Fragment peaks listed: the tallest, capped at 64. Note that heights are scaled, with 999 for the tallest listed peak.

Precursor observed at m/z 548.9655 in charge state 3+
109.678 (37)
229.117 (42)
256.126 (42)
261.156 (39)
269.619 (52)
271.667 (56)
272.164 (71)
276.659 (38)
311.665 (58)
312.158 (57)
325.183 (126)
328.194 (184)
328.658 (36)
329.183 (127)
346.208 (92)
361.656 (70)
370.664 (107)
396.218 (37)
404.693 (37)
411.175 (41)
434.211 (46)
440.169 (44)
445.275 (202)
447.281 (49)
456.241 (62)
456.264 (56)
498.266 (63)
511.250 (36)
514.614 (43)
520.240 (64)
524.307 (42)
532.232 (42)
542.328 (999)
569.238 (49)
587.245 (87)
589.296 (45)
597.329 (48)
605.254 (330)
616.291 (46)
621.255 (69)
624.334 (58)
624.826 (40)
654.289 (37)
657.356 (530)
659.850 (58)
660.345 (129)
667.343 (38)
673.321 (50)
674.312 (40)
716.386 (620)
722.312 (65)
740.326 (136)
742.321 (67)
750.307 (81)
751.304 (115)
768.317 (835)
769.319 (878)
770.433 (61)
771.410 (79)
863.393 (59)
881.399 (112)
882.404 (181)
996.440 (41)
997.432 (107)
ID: NVLADSQLTIVC(cam)RR (tentative)
Precursor neutral mass: 1643.875 Da
Identified fragments: 624.334 is y10++, 659.850 is y11++, 716.386 is y12++

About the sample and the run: The material is from Mycobacterium phage Bxb1. The sample: material: purified phage particles; extract: SDS lysate, S-trap tryptic digest. Protease: trypsin. Tandem mass spectra were obtained on timsTOF Pro 2.